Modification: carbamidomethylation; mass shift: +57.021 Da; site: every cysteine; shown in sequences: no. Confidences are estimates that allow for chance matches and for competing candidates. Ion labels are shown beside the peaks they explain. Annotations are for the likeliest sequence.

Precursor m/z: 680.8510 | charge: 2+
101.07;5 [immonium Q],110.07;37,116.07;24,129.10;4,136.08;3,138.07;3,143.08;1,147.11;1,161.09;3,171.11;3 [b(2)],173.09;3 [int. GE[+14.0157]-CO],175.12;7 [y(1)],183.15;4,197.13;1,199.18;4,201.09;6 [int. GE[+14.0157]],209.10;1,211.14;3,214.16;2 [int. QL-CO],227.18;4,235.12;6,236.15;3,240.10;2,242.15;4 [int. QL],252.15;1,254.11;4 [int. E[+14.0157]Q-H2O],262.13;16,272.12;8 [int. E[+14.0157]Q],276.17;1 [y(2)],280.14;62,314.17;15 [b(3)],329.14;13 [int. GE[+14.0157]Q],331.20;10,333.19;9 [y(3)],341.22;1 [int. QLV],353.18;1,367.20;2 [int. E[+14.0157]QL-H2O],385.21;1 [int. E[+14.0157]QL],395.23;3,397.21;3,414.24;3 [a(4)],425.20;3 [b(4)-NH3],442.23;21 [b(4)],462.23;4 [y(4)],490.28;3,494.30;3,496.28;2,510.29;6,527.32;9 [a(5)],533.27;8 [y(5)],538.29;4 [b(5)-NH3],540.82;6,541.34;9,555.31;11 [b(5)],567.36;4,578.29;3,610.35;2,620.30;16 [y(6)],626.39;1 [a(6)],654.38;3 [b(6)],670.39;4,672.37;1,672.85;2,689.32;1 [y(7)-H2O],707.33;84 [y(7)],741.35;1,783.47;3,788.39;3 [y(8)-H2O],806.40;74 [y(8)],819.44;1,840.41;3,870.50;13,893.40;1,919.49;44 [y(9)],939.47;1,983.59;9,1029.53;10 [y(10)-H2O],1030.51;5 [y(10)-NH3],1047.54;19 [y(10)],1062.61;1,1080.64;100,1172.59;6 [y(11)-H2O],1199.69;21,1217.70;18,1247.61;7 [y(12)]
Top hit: LGE[+14.0157]QLVSSAEGTR 90%
Modified residues: methylation on E3
Elemental formula: C56H97N17O22
Theoretical neutral mass: 1359.6994 Da
Precursor mass error: -8.8 ppm
Bond coverage: 12 of 12
Neutral mass: 1359.687 Da
Order taken from the database: none

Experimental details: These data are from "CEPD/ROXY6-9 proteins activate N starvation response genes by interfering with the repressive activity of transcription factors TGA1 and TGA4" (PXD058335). The sample was obtained from Arabidopsis thaliana. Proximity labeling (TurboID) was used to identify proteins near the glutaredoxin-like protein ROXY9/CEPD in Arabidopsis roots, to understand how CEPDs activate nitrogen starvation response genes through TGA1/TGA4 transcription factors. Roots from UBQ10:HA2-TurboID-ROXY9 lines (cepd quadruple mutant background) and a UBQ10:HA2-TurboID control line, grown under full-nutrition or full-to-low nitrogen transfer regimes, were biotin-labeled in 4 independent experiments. Proteins were digested with trypsin. Note that the instrument was Q Exactive HF. The peak lists were processed by MaxQuant, which moves fragments of known charge to their 1+ m/z.